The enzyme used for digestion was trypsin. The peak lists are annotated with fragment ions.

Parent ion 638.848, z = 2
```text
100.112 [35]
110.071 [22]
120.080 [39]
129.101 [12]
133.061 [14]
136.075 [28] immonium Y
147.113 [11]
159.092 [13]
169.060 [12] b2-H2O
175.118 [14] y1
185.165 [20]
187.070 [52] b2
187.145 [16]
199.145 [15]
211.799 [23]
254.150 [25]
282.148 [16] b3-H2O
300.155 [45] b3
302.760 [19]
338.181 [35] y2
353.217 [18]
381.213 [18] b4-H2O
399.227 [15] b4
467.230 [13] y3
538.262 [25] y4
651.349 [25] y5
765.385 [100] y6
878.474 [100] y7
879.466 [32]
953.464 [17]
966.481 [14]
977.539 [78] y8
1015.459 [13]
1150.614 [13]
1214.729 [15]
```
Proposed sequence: EGIVINLAEYR
Certainty: 0.99
Other candidates: none found
Theoretical neutral mass: 1275.6823 Da
Measured neutral mass: 1275.681 Da
Order not shown by the fragments: E1-G2